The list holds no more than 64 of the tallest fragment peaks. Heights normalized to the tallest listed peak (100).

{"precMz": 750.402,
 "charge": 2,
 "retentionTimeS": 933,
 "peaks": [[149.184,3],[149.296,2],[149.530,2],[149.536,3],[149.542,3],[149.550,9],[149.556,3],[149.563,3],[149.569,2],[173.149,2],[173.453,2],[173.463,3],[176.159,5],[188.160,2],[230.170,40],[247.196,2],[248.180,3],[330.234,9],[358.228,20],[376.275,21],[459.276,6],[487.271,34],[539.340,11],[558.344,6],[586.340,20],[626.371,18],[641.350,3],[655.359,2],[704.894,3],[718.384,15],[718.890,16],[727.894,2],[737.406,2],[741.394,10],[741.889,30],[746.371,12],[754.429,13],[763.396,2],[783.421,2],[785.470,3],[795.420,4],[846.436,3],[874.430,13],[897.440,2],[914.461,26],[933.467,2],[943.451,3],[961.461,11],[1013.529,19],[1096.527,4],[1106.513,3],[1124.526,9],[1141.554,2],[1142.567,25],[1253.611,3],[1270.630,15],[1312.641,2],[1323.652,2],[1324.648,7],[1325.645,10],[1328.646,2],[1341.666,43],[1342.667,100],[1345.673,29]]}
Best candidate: (+229.16)-QEVC(+57.02)QSYK(+229.16) (0.99)
Formula: C59[13C]8H108N14[15N]2O20S
Monoisotopic mass: 1498.7856 Da
Intensity explained: 54%
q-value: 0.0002
Protein match: Annexin A6 (ANXA6, P08133)
Position in protein: 56-63
Protein's organism: Homo sapiens
Neutral mass: 1498.789 Da
Order taken from the database: none
Ions assigned: cleaved tag (230.17), b_2 (487.27), prec-NH3^2 (741.89), y_5 (914.46), y_7 (1142.57), y_1 (376.28), b_1 (358.23), b_3 (586.34), y_6 (1013.53), y_3 (626.37), y_4 (754.43), b_5 (874.43), b_4 (746.37), y_2 (539.34), b_6 (961.46), prec-H2O^2 (741.39), a_1 (330.23), b_7 (1124.53), a_3 (558.34), a_2 (459.28), a_7 (1096.53), a_5 (846.44), b_6-H2O (943.45), b_7-H2O (1106.51), a_6 (933.47), y_5-NH3 (897.44), y_4-NH3 (737.41)

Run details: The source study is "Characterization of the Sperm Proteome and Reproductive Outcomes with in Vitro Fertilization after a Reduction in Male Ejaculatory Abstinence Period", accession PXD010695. Biological source: Homo sapiens. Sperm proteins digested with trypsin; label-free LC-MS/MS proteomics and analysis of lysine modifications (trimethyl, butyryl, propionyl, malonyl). Experimental condition: material: sperm from semen; clinical group: normal. Digestion was done with trypsin. Instrument used: Orbitrap Fusion. Fragmentation used: HCD.